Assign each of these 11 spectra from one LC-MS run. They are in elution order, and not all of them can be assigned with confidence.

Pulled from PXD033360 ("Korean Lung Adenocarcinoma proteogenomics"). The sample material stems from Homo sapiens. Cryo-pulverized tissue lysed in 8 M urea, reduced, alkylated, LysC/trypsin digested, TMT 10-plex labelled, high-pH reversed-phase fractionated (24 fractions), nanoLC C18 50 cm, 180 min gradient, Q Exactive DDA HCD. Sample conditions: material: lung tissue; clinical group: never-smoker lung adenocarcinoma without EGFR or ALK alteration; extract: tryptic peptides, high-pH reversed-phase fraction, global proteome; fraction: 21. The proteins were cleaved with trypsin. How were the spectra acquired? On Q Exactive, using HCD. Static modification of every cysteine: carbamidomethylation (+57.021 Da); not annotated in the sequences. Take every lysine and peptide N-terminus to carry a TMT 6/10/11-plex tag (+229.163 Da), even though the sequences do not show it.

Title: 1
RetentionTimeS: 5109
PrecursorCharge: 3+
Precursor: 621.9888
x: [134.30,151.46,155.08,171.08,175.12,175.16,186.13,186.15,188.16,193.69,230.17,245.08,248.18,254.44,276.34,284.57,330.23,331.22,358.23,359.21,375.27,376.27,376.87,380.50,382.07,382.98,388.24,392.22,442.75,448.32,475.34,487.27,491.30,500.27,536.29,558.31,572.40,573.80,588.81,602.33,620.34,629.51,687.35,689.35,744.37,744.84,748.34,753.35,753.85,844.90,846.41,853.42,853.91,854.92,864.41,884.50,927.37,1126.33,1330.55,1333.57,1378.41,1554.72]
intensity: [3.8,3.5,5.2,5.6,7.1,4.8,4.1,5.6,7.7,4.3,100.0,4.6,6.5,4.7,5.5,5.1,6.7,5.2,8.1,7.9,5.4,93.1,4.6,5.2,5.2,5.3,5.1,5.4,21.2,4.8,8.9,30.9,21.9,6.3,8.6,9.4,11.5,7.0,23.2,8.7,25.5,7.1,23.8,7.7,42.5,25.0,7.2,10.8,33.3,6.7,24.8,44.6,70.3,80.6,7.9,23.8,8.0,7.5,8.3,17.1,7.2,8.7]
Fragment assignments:
tag ion: 230.17
y1+: 376.27
b5+: 744.37
b2+: 487.27
y3+: 620.34
y5-H2O+: 846.41
b4+: 687.35
y8++: 588.81
y2+: 491.30
b3+: 558.31
y3-H2O+: 602.33
b1+: 358.23
y5+: 864.41
a1+: 330.23
b7++: 500.27
Proposed peptide: QEAEGVREDEDK selected as M+1
Chance of being right: 0.99
PTMs: only the fixed ones
Theoretical neutral mass: 1861.9423 Da
Explained intensity: 43%
Taxon: Homo sapiens
Neutral mass: 1862.945 Da (M+1 peak)

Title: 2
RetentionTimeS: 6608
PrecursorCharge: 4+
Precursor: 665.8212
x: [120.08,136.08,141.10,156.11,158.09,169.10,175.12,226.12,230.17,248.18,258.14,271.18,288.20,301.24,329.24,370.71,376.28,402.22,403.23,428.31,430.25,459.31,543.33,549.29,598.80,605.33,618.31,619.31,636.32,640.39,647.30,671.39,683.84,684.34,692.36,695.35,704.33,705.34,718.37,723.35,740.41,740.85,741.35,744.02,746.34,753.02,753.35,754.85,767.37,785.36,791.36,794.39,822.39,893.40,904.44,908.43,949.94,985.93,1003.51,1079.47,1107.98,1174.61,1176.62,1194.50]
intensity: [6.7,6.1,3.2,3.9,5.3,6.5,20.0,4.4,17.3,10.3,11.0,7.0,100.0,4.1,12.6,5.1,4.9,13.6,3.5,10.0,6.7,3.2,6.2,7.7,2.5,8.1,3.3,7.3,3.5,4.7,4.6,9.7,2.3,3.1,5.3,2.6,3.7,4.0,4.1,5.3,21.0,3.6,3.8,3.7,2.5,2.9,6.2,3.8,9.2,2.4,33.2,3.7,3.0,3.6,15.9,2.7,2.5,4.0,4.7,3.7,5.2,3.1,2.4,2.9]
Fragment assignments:
y2+: 288.20
b19+++: 791.36
y1+: 175.12
tag ion: 230.17
b2+: 402.22
b3+: 549.29
y5+: 619.31
y2-NH3+: 271.18
imm(F): 120.08
y19+++: 753.35
imm(Y): 136.08
b5+: 723.35
y1-NH3+: 158.09
b10++: 647.30
y6+: 718.37
b5-H2O+: 705.34
y12++: 741.35
b12++: 754.85
b6+: 794.39
b11++: 704.33
b14++: 893.40
b4+: 636.32
y3+: 403.23
b4-H2O+: 618.31
y11++ 13C: 684.34
b18+++: 753.02
b7+: 908.43
a5+: 695.35
y11++: 683.84
Proposed peptide: GDFSSANNRDNTYNRVSEDLR selected as M+1
Chance of being right: 0.99
PTMs: only the fixed ones
Theoretical neutral mass: 2658.2585 Da
Explained intensity: 58%
Taxon: Homo sapiens
Neutral mass: 2659.256 Da (M+1 peak)

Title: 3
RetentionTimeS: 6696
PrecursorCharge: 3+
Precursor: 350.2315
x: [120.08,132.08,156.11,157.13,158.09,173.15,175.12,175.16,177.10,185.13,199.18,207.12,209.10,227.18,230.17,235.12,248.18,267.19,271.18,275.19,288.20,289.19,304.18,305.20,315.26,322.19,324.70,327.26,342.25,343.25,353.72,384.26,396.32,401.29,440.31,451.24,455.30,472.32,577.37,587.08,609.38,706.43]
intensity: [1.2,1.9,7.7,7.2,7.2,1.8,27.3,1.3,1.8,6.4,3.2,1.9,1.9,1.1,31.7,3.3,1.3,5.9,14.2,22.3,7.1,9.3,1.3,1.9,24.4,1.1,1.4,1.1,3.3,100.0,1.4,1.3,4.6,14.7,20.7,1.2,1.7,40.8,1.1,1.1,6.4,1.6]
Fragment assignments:
b1+: 343.25
y4+: 472.32
tag ion: 230.17
y1+: 175.12
a1+: 315.26
b2+: 440.31
y3+: 401.29
y2-NH3+: 271.18
b3++: 289.19
y1-NH3+: 158.09
internal AI-CO: 157.13
y2+: 288.20
internal AI: 185.13
y5+: 609.38
internal PH: 235.12
internal IL-CO: 199.18
y5++: 305.20
internal HA: 209.10
internal PH-CO: 207.12
y4-NH3+: 455.30
y6+: 706.43
y6++: 353.72
b4++: 324.70
y3-NH3+: 384.26
b3+: 577.37
internal HAI: 322.19
internal IL: 227.18
Proposed peptide: LPHAILR
Chance of being right: 0.99
PTMs: only the fixed ones
Theoretical neutral mass: 1047.6756 Da
Explained intensity: 85%
Neutral mass: 1047.673 Da

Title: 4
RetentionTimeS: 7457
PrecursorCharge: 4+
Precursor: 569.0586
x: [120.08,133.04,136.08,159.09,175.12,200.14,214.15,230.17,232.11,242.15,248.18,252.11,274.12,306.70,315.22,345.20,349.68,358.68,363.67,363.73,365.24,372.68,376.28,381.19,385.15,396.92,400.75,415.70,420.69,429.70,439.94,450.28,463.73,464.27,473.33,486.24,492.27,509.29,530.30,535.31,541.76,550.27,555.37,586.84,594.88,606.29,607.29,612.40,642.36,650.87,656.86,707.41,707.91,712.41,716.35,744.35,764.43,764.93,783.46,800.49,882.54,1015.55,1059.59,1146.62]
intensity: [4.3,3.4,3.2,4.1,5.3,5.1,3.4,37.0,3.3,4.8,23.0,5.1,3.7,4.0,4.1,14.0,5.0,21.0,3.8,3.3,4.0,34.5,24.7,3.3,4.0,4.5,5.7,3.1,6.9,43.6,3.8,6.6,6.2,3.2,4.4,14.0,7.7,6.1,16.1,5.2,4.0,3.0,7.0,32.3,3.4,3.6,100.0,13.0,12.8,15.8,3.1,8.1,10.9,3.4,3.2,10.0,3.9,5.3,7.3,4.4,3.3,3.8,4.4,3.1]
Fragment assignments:
b3+: 607.29
b5++: 429.70
tag ion: 230.17
b4++: 372.68
y8++: 586.84
y1+: 376.28
y7++: 530.30
y9++: 650.87
b6++: 486.24
b1+: 345.20
y3-NH3+: 612.40
y9-NH3++: 642.36
y10++ 13C: 707.91
b4+: 744.35
y10++: 707.41
b2+: 492.27
y5-NH3+: 783.46
b5-H2O++: 420.69
y6++: 450.28
y5++: 400.75
y11++ 13C: 764.93
internal HN: 252.11
internal LQ: 242.15
y5+: 800.49
y7+: 1059.59
imm(F): 120.08
y3++: 315.22
y3-NH3++: 306.70
b7-NH3++: 541.76
y11++: 764.43
b4-H2O++: 363.67
internal LC: 274.12
imm(C(cam)): 133.04
internal LQ-CO: 214.15
y4-NH3++: 363.73
y6-NH3+: 882.54
a4+: 716.35
a2+: 464.27
b7++: 550.27
Proposed peptide: DFDHNLQLCVGNPRK selected as M+2
Chance of being right: 0.99
PTMs: only the fixed ones
Theoretical neutral mass: 2270.1996 Da
Explained intensity: 78%
Taxon: Homo sapiens
Neutral mass: 2272.205 Da (M+2 peak)

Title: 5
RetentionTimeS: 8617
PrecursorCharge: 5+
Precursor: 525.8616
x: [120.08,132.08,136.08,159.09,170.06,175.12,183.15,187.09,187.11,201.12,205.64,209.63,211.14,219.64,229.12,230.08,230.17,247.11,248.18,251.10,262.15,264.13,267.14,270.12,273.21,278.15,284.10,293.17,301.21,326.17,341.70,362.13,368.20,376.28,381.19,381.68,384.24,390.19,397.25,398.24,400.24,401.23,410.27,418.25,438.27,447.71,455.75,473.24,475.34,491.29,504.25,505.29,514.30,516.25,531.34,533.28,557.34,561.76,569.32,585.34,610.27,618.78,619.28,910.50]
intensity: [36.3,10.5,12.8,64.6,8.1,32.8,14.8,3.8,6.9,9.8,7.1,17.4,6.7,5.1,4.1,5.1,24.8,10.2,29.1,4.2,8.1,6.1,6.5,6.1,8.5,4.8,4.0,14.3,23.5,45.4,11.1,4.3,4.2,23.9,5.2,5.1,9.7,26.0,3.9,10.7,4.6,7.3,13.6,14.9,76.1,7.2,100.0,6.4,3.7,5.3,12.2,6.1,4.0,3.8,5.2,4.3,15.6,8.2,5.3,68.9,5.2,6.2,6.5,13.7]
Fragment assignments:
b6++: 455.75
b2+: 438.27
b3+: 585.34
imm(W): 159.09
internal PLD: 326.17
imm(F): 120.08
y1+: 175.12
tag ion: 230.17
b1+: 301.21
y3++: 209.63
a3+: 557.34
y3+: 418.25
internal PL-CO: 183.15
b3++: 293.17
b6+: 910.50
a2+: 410.27
imm(Y): 136.08
b4++: 341.70
b5++: 398.24
internal LD-CO: 201.12
a1+: 273.21
y3-NH3+: 401.23
internal PL: 211.14
y4++: 267.14
internal FPLD: 473.24
b7++: 505.29
b8++: 569.32
y14+++: 610.27
internal ND: 230.08
b2++: 219.64
y3-H2O+: 400.24
y4+: 533.28
internal LD: 229.12
y4-NH3+: 516.25
Proposed peptide: AHFPLDVQWNDLDYM(+15.99)DSRR selected as M+2
Chance of being right: 0.80
Alternatives: AHFPLDVQW(+15.99)NDLDYMDSRR selected as M+2 - 0.10
The site of the modification is ambiguous.
Taxon: Homo sapiens
Neutral mass: 2624.272 Da (M+2 peak)

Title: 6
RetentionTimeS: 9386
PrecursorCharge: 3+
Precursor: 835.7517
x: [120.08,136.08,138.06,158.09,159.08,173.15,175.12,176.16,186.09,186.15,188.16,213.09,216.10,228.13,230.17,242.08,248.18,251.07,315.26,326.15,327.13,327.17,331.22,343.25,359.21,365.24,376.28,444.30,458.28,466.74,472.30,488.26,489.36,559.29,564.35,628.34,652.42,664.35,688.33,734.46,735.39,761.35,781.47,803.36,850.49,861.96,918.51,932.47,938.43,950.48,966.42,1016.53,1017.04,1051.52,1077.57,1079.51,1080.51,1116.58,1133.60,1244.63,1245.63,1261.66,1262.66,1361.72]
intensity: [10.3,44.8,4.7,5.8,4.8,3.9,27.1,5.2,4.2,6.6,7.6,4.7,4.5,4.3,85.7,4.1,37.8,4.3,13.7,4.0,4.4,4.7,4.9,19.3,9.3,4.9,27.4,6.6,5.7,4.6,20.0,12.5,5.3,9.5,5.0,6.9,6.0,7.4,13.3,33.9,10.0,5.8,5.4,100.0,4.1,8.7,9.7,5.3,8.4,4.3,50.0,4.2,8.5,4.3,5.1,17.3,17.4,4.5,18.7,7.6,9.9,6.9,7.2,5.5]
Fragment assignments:
b5+: 803.36
tag ion: 230.17
b6+: 966.42
imm(Y): 136.08
y6+: 734.46
y1+: 175.12
y11-CH4SO+: 1133.60
b7+ 13C: 1080.51
b7+: 1079.51
b4+: 688.33
b2+: 488.26
y8-H2O+: 918.51
b3+: 559.29
b1+: 359.21
a6+: 938.43
y12-CH4SO+ 13C: 1262.66
y12-CH4SO+: 1261.66
y1-NH3+: 158.09
y4+: 564.35
a1+: 331.22
a7+: 1051.52
internal VQ: 228.13
internal QG: 186.09
Proposed peptide: EEAEDYLVQGGM(+15.99)SDGLYLLR selected as M+2
Chance of being right: 0.98
PTMs: oxidation on M12
Theoretical neutral mass: 2502.2151 Da
Explained intensity: 60%
Taxon: Homo sapiens
Neutral mass: 2504.233 Da (M+2 peak)

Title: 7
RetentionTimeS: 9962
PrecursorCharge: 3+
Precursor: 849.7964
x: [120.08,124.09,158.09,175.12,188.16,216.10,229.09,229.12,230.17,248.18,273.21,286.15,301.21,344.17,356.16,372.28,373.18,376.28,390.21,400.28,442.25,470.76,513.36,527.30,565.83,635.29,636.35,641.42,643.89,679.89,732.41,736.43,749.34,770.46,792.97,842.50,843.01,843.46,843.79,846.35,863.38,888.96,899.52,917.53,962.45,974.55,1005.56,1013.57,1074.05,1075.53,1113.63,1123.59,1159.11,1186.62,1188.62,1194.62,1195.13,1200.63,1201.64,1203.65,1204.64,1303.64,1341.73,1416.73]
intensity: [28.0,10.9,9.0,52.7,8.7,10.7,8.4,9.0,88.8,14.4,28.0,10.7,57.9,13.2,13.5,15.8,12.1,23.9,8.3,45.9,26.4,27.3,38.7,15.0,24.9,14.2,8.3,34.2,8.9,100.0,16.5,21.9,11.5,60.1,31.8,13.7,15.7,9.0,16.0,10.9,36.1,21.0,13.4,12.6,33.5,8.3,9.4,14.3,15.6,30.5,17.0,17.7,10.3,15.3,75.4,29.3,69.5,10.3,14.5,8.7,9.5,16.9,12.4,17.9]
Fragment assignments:
b10++: 679.89
tag ion: 230.17
y11+: 1188.62
b5+: 770.46
b1+: 301.21
y1+: 175.12
b2+: 400.28
b3+: 513.36
y8+: 863.38
b4+: 641.42
y9+: 962.45
b12++: 792.97
y10+: 1075.53
a1+: 273.21
imm(F): 120.08
b8++: 565.83
b11++: 736.43
y16++: 888.96
y13+: 1416.73
y20++: 1123.59
b8-NH3+: 1113.63
y12+: 1303.64
precursor-NH3+++: 843.79
a2+: 372.28
b13++ 13C: 843.01
y19++: 1074.05
b17++: 1013.57
y6+: 635.29
b13++: 842.50
b14++: 899.52
b6+: 917.53
b10-NH3+: 1341.73
y3-NH3+: 373.18
y7+: 749.34
y8-NH3+: 846.35
y2-NH3+: 286.15
internal SQ: 216.10
precursor-H2O+++: 843.46
y1-NH3+: 158.09
internal ID: 229.12
internal NN: 229.09
y3+: 390.21
b7+: 974.55
Proposed peptide: AVLQEFGRIDILVNNGGMSQR selected as M+1
Chance of being right: 0.99
PTMs: only the fixed ones
Theoretical neutral mass: 2545.3638 Da
Explained intensity: 76%
Taxon: Homo sapiens
Neutral mass: 2546.367 Da (M+1 peak)

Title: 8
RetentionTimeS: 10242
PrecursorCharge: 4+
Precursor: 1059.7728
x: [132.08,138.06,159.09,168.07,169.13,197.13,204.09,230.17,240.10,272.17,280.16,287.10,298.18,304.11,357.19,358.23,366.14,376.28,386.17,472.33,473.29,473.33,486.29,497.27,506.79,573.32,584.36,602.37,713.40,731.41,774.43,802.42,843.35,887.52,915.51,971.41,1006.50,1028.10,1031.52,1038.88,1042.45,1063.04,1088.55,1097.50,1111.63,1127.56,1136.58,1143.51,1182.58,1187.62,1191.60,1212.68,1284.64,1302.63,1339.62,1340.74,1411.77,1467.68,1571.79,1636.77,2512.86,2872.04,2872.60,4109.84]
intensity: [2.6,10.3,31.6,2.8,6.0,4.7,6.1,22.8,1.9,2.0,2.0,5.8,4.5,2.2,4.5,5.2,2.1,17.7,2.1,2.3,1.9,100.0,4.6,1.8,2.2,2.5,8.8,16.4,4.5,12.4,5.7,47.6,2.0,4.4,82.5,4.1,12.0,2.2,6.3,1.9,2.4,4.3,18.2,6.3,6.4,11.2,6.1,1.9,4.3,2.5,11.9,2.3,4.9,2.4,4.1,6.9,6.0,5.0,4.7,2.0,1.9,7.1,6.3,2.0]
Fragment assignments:
y2+: 473.33
b7+: 915.51
b6+: 802.42
imm(W): 159.09
tag ion: 230.17
y8+: 1088.55
y1+: 376.28
y3+: 602.37
y4+: 731.41
y3-H2O+: 584.36
b11+: 1340.74
b9+: 1111.63
y7+: 1031.52
b12+: 1411.77
internal PV-CO: 169.13
internal GND: 287.10
a6+: 774.43
b1+: 358.23
y10-H2O+: 1284.64
b13+: 1571.79
internal PV: 197.13
b2+: 486.29
internal PVT: 298.18
y4-H2O+: 713.40
a7+: 887.52
b3+: 573.32
y9+: 1187.62
y10+: 1302.63
b10+: 1212.68
internal STD: 304.11
internal DVGN: 386.17
internal PVT-H2O: 280.16
internal PVTQA: 497.27
Proposed peptide: QQSTGAIPVTQACLM(+15.99)EDIEQWLSTDVGNDAEEPK selected as M+1
Chance of being right: 0.90
Alternatives: QQSTGAIPVTQACLMEDIEQW(+15.99)LSTDVGNDAEEPK selected as M+1 - 0.05
The site of the modification is ambiguous.
PTMs: oxidation on M15
Theoretical neutral mass: 4234.0452 Da
Explained intensity: 77%
Taxon: Homo sapiens
Neutral mass: 4235.062 Da (M+1 peak)

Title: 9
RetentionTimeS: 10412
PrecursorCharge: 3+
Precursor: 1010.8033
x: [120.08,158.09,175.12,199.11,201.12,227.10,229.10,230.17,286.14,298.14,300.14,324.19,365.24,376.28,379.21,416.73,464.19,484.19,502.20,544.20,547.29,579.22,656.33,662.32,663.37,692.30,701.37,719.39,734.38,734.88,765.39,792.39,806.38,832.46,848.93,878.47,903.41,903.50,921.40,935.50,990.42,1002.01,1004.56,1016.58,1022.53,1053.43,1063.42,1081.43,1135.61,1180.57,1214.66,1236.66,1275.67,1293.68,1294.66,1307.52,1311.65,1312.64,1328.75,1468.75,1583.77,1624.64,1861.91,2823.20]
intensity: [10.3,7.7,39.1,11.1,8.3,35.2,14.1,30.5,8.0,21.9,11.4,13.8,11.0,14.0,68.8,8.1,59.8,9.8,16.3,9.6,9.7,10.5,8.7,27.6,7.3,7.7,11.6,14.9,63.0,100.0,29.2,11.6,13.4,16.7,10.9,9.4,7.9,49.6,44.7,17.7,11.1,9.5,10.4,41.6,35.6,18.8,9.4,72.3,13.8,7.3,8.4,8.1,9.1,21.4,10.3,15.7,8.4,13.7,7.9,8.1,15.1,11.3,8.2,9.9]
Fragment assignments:
b8+: 1081.43
y3+: 379.21
b7+: 921.40
y1+: 175.12
y10+: 1022.53
tag ion: 230.17
y7+: 765.39
b4+: 662.32
internal PEA: 298.14
y13+: 1293.68
a8+: 1053.43
y9+: 935.50
b10+: 1307.52
y11+: 1135.61
b6+: 806.38
b13+: 1624.64
imm(F): 120.08
b3+: 547.29
internal PEAMD: 544.20
y8+: 878.47
b8-H2O+: 1063.42
y13-H2O+: 1275.67
y12+: 1236.66
internal DLG: 286.14
y1-NH3+: 158.09
Proposed peptide: TSEDGSDCPEAMDLGTLSGIGTLDGFR
Chance of being right: 0.99
PTMs: only the fixed ones
Theoretical neutral mass: 3029.3797 Da
Explained intensity: 44%
Taxon: Homo sapiens
Neutral mass: 3029.388 Da

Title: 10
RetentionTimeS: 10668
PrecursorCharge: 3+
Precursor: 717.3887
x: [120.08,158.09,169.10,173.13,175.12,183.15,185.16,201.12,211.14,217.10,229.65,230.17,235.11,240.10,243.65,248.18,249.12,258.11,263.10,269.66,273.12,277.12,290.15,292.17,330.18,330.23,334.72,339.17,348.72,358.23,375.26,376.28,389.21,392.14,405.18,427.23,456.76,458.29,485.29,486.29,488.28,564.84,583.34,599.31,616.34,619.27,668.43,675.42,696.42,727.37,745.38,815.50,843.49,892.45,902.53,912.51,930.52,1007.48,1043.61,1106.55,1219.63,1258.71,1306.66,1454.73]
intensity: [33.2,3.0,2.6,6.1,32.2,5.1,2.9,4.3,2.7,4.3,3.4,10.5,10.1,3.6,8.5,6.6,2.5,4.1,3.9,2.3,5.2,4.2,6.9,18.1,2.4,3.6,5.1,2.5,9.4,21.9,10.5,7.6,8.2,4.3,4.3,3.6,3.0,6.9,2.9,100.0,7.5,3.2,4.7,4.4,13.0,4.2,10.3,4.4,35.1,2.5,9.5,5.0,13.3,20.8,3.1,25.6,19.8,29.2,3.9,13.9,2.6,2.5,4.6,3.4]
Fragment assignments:
b2+: 486.29
b4+: 696.42
imm(F): 120.08
y1+: 175.12
y8+: 1007.48
b6-H2O+: 912.51
b1+: 358.23
y7+: 892.45
b6+: 930.52
y9+: 1106.55
b5+: 843.49
y5+: 616.34
tag ion: 230.17
a4+: 668.43
internal FS: 235.11
y6+: 745.38
y3+: 389.21
y4+: 488.28
a2+: 458.29
y2+: 290.15
internal SL-CO: 173.13
y2-NH3+: 273.12
internal PL-CO: 183.15
a5+: 815.50
b3+: 583.34
y11+: 1306.66
y5-NH3+: 599.31
internal DFE: 392.14
internal FEQ: 405.18
internal SL: 201.12
internal FS-H2O: 217.10
internal FE: 277.12
internal EQ: 258.11
internal DF: 263.10
b7+: 1043.61
a1+: 330.23
internal EQ-H2O: 240.10
a6+: 902.53
y1-NH3+: 158.09
internal PL: 211.14
y10+: 1219.63
y12++: 727.37
internal FE-CO: 249.12
Proposed peptide: QQPLFSLVDFEQVVDR selected as M+1
Chance of being right: 0.99
PTMs: only the fixed ones
Theoretical neutral mass: 2148.1418 Da
Explained intensity: 83%
Taxon: Homo sapiens
Neutral mass: 2149.144 Da (M+1 peak)

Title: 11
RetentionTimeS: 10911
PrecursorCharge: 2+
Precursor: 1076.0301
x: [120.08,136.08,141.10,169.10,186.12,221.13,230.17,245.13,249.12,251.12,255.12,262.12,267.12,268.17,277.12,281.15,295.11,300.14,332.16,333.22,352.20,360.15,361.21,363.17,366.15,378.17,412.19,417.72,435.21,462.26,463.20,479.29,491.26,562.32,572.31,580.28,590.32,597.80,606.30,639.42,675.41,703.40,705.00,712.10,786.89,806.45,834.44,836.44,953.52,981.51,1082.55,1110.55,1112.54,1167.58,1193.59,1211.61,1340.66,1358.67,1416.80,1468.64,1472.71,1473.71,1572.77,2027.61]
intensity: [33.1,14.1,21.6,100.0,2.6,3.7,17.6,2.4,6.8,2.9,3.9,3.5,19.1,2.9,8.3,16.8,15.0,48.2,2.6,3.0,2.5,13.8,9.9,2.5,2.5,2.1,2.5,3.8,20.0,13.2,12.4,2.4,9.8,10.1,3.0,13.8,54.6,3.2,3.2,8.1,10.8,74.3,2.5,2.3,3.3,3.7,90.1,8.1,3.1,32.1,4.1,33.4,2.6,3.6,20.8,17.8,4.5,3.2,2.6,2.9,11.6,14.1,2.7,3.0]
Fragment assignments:
internal PA: 169.10
b5+: 834.44
b4+: 703.40
b3+: 590.32
internal PAM: 300.14
b7+: 1110.55
imm(F): 120.08
b6+: 981.51
internal PA-CO: 141.10
b8-H2O+: 1193.59
internal MY-CO: 267.12
b8+: 1211.61
tag ion: 230.17
y2+: 281.15
internal MY: 295.11
b10+ 13C: 1473.71
imm(Y): 136.08
y5+: 580.28
internal FET-H2O: 360.15
b2+: 462.26
internal PAMY: 463.20
b10+: 1472.71
a4+: 675.41
a3+: 562.32
b1+: 361.21
internal FE: 277.12
internal TF: 249.12
b9-H2O+: 1340.66
a5+: 806.45
internal TF-CO: 221.13
internal FN: 262.12
b9+: 1358.67
a6+: 953.52
b3-H2O+: 572.31
a1+: 333.22
internal VPA: 268.17
y3+: 412.19
internal TFN: 363.17
internal AMY: 366.15
internal FET: 378.17
Proposed peptide: MTQIMFETFNVPAMYV
Chance of being right: 0.99
PTMs: only the fixed ones
Theoretical neutral mass: 2150.0453 Da
Explained intensity: 88%
Neutral mass: 2150.046 Da